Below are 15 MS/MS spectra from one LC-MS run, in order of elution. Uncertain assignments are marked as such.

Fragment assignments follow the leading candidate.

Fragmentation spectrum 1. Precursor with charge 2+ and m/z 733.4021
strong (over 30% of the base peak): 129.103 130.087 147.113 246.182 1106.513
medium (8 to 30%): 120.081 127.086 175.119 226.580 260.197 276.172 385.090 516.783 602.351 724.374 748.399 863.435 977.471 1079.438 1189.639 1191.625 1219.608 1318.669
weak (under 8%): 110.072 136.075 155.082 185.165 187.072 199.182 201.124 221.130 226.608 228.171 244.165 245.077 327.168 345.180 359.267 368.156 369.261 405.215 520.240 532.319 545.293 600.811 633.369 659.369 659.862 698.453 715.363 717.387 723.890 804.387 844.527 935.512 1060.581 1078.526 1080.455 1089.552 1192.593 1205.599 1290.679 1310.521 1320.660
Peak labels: {"147.113": "y1 +K", "260.197": "y2 +L", "844.527": "y7", "1060.581": "y9 +DT", "1189.639": "y10 +E", "659.369": "y11^2+ +K", "276.172": "b2 +FK", "405.215": "b3 +E", "520.240": "b4 +D", "1205.599": "b10", "1318.669": "b11 +L", "129.103": "y1-H2O", "130.087": "y1-NH3", "723.890": "p-H2O^2+", "327.168": "int(DTK-H2O)", "345.180": "int(DTK)", "120.081": "immonium F"}
Proposed sequence: FKEDTKVDEILK with an M+1 precursor
Reliability: 99%
Mods: none
Formula: C66H109N15O22
Monoisotopic mass: 1463.7872 Da
Precursor neutral mass: 1464.790 Da (M+1 peak)

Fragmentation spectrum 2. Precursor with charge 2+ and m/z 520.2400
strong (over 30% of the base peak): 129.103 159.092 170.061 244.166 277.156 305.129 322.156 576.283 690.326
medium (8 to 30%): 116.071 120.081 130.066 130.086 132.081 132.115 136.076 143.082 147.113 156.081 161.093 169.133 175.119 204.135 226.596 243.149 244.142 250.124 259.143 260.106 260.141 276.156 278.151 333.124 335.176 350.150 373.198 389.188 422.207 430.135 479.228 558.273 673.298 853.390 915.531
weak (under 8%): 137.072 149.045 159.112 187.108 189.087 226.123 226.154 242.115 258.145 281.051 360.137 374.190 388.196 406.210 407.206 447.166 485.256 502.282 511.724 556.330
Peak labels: {"147.113": "y1 +K", "204.135": "y2 +G", "335.176": "y3 +M", "422.207": "y4 +S", "479.228": "y5 +G", "576.283": "y6 +P", "690.326": "y7 +N", "853.390": "y8 +Y", "350.150": "b2 +WY", "129.103": "y1-H2O", "130.086": "y1-NH3", "187.108": "y2-NH3", "558.273": "y6-H2O", "673.298": "y7-NH3", "447.166": "b3-NH3", "322.156": "a2", "511.724": "p-NH3^2+", "242.115": "int(PGS)", "333.124": "int(GSMG)", "136.076": "immonium Y", "159.092": "immonium W"}
Proposed sequence: WYNPGSMGK
Reliability: 99%
Mods: none
Formula: C47H66N12O13S
Monoisotopic mass: 1038.4593 Da
Precursor neutral mass: 1038.465 Da

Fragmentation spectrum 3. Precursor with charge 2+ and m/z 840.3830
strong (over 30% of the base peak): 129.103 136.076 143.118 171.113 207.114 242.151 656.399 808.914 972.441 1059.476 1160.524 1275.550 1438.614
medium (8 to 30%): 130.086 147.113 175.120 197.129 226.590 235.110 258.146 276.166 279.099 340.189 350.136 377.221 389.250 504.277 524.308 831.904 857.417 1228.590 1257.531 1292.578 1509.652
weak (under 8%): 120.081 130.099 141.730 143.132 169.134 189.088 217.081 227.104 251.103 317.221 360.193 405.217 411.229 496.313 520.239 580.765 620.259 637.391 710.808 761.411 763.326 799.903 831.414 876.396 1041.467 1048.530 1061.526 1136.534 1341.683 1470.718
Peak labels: {"175.120": "y1 +R", "276.166": "y2 +T", "389.250": "y3 +I", "504.277": "y4 +D", "857.417": "y7 +D[-18.0106]QQ", "972.441": "y8 +D", "1059.476": "y9 +S", "1160.524": "y10 +T", "580.765": "y10^2+", "1275.550": "y11 +D", "1438.614": "y12 +Y", "1509.652": "y13 +A", "171.113": "b2 +GL", "242.151": "b3 +A", "405.217": "b4 +Y", "520.239": "b5 +D", "1041.467": "y9-H2O", "1257.531": "y11-H2O", "710.808": "y12-H2O^2+", "143.118": "a2", "377.221": "a4", "189.088": "int(TS)", "207.114": "int(AY-CO)", "217.081": "int(DT)", "235.110": "int(AY)", "251.103": "int(YD-CO)", "279.099": "int(YD)", "350.136": "int(AYD)", "136.076": "immonium Y"}
Proposed sequence: GLAYDTSDD[-18.0106]QQDITR
Reliability: 75%
Next best: GLAYDTSDDQQD[-18.0106]ITR [5%]; something else [20%]
These differ only in where the modification sits.
Precursor neutral mass: 1678.751 Da

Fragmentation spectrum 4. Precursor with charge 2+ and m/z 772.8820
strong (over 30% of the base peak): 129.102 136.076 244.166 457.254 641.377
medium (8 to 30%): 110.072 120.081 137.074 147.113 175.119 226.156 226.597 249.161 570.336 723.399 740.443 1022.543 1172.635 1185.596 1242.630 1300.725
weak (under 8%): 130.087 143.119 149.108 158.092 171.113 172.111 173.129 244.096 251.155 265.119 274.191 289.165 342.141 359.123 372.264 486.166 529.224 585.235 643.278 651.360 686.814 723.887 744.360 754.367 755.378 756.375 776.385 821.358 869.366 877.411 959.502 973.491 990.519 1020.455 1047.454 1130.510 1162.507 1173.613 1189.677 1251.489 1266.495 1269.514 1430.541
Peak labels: {"175.119": "y1 +R", "289.165": "y3 +GG", "457.254": "y5 +PA", "570.336": "y6 +L", "641.377": "y7 +A", "740.443": "y8 +V", "1022.543": "y11 +D[-18.0106]NA", "1185.596": "y12 +Y", "1242.630": "y13 +G", "744.360": "y16^2+ +GST", "158.092": "y1-NH3", "342.141": "b5-H2O", "143.119": "int(AV-CO)", "171.113": "int(AV)", "136.076": "immonium Y"}
Proposed sequence: GGSTGYD[-18.0106]NAVALPAGGR
Reliability: 85%
Next best: something else [15%]
Mods: dehydration on D7
Formula: C65H101N21O23
Monoisotopic mass: 1543.7379 Da
Precursor neutral mass: 1543.749 Da

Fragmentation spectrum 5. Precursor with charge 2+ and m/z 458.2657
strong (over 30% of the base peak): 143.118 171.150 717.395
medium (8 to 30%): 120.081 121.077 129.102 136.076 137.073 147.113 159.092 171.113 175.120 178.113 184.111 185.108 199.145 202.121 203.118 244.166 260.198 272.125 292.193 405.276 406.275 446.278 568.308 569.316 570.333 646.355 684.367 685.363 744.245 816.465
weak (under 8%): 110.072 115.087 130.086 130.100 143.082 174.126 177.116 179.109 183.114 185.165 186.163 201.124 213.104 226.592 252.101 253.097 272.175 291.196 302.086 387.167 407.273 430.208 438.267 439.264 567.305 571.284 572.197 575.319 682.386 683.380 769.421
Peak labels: {"147.113": "y1 +K", "260.198": "y2 +L", "446.278": "y3 +W", "575.319": "y4 +E", "646.355": "y5 +A", "717.395": "y6 +A", "816.465": "y7 +V", "199.145": "b2 +VV", "769.421": "b7", "129.102": "y1-H2O", "130.086": "y1-NH3", "171.150": "a2", "272.125": "int(AAE)", "387.167": "int(AEW)", "159.092": "immonium W"}
Proposed sequence: VVAAEWLK
Reliability: 90%
Mods: none
Formula: C44H70N10O11
Monoisotopic mass: 914.5226 Da
Precursor neutral mass: 914.517 Da

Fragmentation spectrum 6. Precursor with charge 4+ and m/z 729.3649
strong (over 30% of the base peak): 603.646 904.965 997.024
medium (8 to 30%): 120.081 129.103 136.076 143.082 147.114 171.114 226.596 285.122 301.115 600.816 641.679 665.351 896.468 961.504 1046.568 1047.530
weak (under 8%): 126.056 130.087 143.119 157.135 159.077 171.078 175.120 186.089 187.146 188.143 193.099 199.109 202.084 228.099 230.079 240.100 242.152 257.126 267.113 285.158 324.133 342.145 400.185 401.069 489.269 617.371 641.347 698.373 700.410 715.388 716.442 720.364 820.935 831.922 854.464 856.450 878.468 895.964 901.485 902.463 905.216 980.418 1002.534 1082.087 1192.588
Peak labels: {"147.114": "y1 +K", "489.269": "y4 +ENV", "617.371": "y5 +K", "716.442": "y6 +V", "820.935": "y15^2+", "856.450": "y16^2+ +A", "904.965": "y17^2+ +P", "603.646": "y17^3+", "961.504": "y18^2+ +L", "641.347": "y18^3+", "997.024": "y19^2+ +A", "1046.568": "y20^2+ +V", "1082.087": "y21^2+ +A", "202.084": "b3 +GGS", "129.103": "y1-H2O", "130.087": "y1-NH3", "895.964": "y17-H2O^2+", "896.468": "y17-NH3^2+", "285.122": "b4-H2O", "342.145": "b5-H2O", "143.119": "int(AV-CO)", "159.077": "int(TG)", "171.114": "int(AV)", "186.089": "int(NA)", "230.079": "int(DN)", "242.152": "int(AVA)", "285.158": "int(NAV)", "301.115": "int(DNA)", "400.185": "int(DNAV)", "136.076": "immonium Y", "641.679": "y18^3+ iso1"}
Proposed sequence: GGSTGYDNAVALPAGGRGD[-18.0106]EEELVKENVK
Reliability: 20%
Next best: GGSTGYDNAVALPAGGRGDE[-18.0106]EELVKENVK [5%]; GGSTGYDNAVALPAGGRGDEE[-18.0106]ELVKENVK [5%]; GGSTGYDNAVALPAGGRGDEEE[-18.0106]LVKENVK [5%]; something else [65%]
These differ only in where the modification sits.
Precursor neutral mass: 2913.430 Da

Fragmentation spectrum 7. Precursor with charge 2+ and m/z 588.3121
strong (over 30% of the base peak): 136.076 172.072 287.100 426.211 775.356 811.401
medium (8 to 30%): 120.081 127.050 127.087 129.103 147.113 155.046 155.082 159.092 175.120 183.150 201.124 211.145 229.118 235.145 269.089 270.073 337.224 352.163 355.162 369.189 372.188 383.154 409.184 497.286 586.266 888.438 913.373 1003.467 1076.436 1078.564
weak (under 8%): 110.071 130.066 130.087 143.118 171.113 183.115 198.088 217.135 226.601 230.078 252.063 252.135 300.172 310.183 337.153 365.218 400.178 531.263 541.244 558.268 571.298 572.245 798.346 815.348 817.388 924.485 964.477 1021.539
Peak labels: {"147.113": "y1 +K", "811.401": "y6", "924.485": "y7 +L", "1021.539": "y8 +P", "1078.564": "y9 +G", "155.082": "b2 +PG", "252.135": "b3 +P", "365.218": "b4 +L", "129.103": "y1-H2O", "130.087": "y1-NH3", "127.087": "a2", "337.224": "a4", "337.153": "int(PEQ-H2O)", "355.162": "int(PEQ)", "120.081": "immonium F", "136.076": "immonium Y"}
Proposed sequence: PGPLPEQFYK
Reliability: 85%
Next best: something else [15%]
Mods: none
Formula: C57H82N12O15
Monoisotopic mass: 1174.6023 Da
Precursor neutral mass: 1174.610 Da

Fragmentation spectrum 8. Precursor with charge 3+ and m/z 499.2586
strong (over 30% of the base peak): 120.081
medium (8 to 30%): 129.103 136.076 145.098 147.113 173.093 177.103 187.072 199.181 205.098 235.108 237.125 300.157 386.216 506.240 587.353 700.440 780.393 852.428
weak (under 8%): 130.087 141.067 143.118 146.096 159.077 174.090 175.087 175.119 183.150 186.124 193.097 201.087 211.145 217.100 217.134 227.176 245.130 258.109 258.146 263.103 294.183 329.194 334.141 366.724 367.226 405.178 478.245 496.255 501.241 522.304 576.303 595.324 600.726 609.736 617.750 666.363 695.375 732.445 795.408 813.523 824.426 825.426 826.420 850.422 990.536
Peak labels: {"147.113": "y1 +K", "576.303": "y5", "780.393": "y7 +GF", "990.536": "y9 +PL", "245.130": "b2 +PF", "506.240": "b4 +FN", "129.103": "y1-H2O", "130.087": "y1-NH3", "258.146": "y2-H2O", "217.134": "a2", "478.245": "a4", "120.081": "immonium F"}
Proposed sequence: PFFNPLGFGKDEK
Reliability: 65%
Next best: something else [35%]
Precursor neutral mass: 1494.754 Da

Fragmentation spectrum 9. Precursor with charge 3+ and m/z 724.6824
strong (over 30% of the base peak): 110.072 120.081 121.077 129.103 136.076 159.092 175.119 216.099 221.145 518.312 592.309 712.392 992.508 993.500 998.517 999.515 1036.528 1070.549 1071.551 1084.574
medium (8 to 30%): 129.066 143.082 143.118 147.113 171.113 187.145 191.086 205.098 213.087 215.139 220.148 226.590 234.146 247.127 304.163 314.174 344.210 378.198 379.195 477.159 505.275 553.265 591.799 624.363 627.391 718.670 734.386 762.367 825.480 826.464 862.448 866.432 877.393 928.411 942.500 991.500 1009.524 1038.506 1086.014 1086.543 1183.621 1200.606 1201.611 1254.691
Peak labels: {"175.119": "y1 +R", "518.312": "y4 +PVF", "712.392": "y6 +GH", "825.480": "y7 +L", "1084.574": "y9 +GW[+15.9949]", "1254.691": "y11 +AV", "129.066": "b2 +AG", "216.099": "b3 +S", "110.072": "immonium H", "120.081": "immonium F", "159.092": "immonium W"}
Proposed sequence: AGSMDNGDGIAVGW[+15.9949]LGHPVFR
Reliability: 40%
Next best: something else [60%]
Precursor neutral mass: 2171.025 Da

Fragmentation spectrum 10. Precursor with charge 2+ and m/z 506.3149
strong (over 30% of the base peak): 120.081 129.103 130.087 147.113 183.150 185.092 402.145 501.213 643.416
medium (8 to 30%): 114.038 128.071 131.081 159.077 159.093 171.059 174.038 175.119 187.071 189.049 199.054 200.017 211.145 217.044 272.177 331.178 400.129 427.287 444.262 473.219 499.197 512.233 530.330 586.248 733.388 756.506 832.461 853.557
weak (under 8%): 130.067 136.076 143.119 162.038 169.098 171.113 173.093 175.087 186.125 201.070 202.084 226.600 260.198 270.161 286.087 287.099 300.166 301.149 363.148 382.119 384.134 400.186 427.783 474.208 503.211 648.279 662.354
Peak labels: {"175.119": "y1 +R", "530.330": "y4 +Q[+0.9840]LI", "643.416": "y5 +L", "756.506": "y6 +I", "853.557": "y7 +P", "159.077": "b2 +SA", "131.081": "a2"}
Proposed sequence: SAPILQ[+0.9840]LIR
Reliability: 80%
Next best: something else [20%]
Precursor neutral mass: 1010.615 Da

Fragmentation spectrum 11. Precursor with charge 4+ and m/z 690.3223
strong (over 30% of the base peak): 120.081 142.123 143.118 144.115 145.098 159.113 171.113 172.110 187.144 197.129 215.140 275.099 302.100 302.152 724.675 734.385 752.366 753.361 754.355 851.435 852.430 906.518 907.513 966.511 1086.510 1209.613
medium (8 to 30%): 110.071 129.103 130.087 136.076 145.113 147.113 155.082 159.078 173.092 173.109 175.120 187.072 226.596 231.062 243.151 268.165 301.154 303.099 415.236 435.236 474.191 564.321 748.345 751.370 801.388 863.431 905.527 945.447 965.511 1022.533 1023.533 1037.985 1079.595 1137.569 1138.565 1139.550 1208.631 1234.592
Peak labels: {"175.120": "y1 +R", "435.236": "y3 +PY", "734.385": "y6 +GEI", "863.431": "y7 +Q[+0.9840]", "1234.592": "y10 +FSH", "801.388": "y13^2+ +HMV", "1037.985": "y17^2+", "1086.510": "y18^2+ +P", "724.675": "y18^3+", "748.345": "y19^3+ +A", "215.140": "b2 +IT", "197.129": "b2-H2O", "268.165": "b3-H2O", "187.144": "a2", "302.100": "int(ADD)", "110.071": "immonium H", "120.081": "immonium F", "136.076": "immonium Y"}
Proposed sequence: ITADDAPGETWHMVFSHQ[+0.9840]GEIPYR
Reliability: 90%
Mods: deamidation on Q18
Formula: C123H176N32O39S
Monoisotopic mass: 2757.2493 Da
Precursor neutral mass: 2757.260 Da

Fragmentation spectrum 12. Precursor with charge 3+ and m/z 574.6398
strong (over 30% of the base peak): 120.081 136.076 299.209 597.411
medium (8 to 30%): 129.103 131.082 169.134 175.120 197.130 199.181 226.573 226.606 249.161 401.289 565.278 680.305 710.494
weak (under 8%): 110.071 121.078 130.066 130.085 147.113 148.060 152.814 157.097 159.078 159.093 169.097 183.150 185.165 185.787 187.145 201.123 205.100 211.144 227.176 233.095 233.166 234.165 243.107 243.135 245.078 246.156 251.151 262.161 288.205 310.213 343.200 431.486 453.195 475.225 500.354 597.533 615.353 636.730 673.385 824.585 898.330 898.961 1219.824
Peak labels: {"175.120": "y1 +R", "288.205": "y2 +L", "401.289": "y3 +L", "500.354": "y4 +V", "597.411": "y5 +P", "299.209": "y5^2+", "710.494": "y6 +L", "159.078": "b2 +SA", "898.330": "b8", "131.082": "a2", "169.134": "int(PV-CO)", "183.150": "int(LP-CO)", "197.130": "int(PV)", "199.181": "int(IL-CO)", "211.144": "int(LP)", "227.176": "int(IL)", "245.078": "int(DE)", "310.213": "int(LPV)", "136.076": "immonium Y"}
Proposed sequence: SAMNDESYILPVLLR with an M+1 precursor
Reliability: 99%
Mods: none
Formula: C76H125N19O24S
Monoisotopic mass: 1719.8866 Da
Precursor neutral mass: 1720.898 Da (M+1 peak)

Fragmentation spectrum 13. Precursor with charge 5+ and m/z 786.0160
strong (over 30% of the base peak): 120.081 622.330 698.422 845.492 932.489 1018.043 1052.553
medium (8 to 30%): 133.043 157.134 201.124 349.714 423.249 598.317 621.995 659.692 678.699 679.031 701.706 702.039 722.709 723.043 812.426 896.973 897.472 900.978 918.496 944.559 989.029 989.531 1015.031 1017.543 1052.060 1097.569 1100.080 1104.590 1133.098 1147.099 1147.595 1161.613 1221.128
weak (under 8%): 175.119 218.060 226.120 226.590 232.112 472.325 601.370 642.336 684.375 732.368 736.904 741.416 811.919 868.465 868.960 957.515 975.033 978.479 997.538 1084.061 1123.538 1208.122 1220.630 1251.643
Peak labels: {"736.904": "y12^2+", "900.978": "y15^2+ +NDV", "957.515": "y16^2+ +L", "1015.031": "y17^2+ +D", "1100.080": "y19^2+ +GL", "1208.122": "y21^2+ +SE", "1251.643": "y22^2+ +S", "642.336": "b7", "741.416": "b8 +V", "997.538": "b11 +AGQ", "157.134": "a2", "120.081": "immonium F"}
Proposed sequence: AIGTEGLVAGQVVDISSEGLDLNDVGLEHLEFIHLHK with an M+1 precursor
Reliability: 85%
Next best: something else [15%]
Mods: none
Formula: C174H278N46O57
Monoisotopic mass: 3924.0269 Da
Precursor neutral mass: 3925.044 Da (M+1 peak)

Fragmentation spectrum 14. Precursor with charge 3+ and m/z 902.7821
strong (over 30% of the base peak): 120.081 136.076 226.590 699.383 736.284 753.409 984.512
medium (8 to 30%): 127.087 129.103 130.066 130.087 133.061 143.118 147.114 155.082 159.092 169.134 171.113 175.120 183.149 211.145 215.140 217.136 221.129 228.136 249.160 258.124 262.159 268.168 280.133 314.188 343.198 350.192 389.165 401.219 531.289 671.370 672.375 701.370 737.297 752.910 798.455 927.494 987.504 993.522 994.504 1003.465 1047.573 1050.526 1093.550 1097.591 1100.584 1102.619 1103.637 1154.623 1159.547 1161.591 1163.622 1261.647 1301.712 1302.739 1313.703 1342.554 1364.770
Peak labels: {"175.120": "y1 +R", "531.289": "y4 +NLE", "699.383": "y6 +PA", "350.192": "y6^2+", "798.455": "y7 +V", "927.494": "y8 +E", "984.512": "y9 +G", "1097.591": "y10 +L", "1154.623": "y11 +G", "1364.770": "y13 +PL", "1050.526": "y20^2+", "1342.554": "b13", "249.160": "a2", "228.136": "int(GLG)", "268.168": "int(PLG)", "120.081": "immonium F", "136.076": "immonium Y"}
Proposed sequence: YLDGSAPGDFGFDPLGLGEVPANLER
Reliability: 90%
Mods: none
Formula: C122H180N30O40
Monoisotopic mass: 2705.2973 Da
Precursor neutral mass: 2705.324 Da

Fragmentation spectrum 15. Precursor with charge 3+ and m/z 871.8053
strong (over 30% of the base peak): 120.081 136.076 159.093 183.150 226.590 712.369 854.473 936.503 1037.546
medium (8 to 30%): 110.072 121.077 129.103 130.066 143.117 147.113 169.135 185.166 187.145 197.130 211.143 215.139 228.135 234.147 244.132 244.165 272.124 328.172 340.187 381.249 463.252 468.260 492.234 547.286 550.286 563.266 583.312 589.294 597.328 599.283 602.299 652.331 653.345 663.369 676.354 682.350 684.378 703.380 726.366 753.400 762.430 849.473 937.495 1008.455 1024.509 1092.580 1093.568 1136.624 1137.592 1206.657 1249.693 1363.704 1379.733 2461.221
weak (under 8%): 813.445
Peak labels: {"147.113": "y1 +K", "234.147": "y2 +S", "463.252": "y4 +TQ", "550.286": "y5 +S", "663.369": "y6 +L", "762.430": "y7 +V", "849.473": "y8 +S", "936.503": "y9 +S", "1037.546": "y10 +T", "1136.624": "y11 +V", "1249.693": "y12 +L", "272.124": "b3 +N[+0.9840]GV", "599.283": "b6 +PVM", "712.369": "b7 +L", "1024.509": "b10 +PTN", "1363.704": "b13 +PIE", "129.103": "y1-H2O", "244.132": "a3", "684.378": "a7", "328.172": "int(PVM)", "340.187": "int(PIE)", "652.331": "int(PTNPIE)"}
Proposed sequence: N[+0.9840]GVPVMLPTNPIELVTSSVLSTQSK with an M+1 precursor
Reliability: 90%
Mods: deamidation on N1
Formula: C114H194N28O39S
Monoisotopic mass: 2611.3779 Da
Precursor neutral mass: 2612.394 Da (M+1 peak)

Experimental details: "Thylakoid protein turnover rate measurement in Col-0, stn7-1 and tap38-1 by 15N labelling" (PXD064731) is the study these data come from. Source organism: Arabidopsis thaliana. Thylakoid proteins reduced (TCEP), alkylated (iodoacetamide), trypsin in-solution digest, C18 desalting; nano-LC (Ultimate 3000, PepMap C18) on Orbitrap Exploris 240 with a long acetonitrile gradient; 15N metabolic labelling for turnover. Sample details: strain: Col-0; genotype: wild type; treatment: 15N metabolic labelling. Protease for the digest: trypsin. Instrument used: Orbitrap Exploris 240. Fragmentation used: HCD.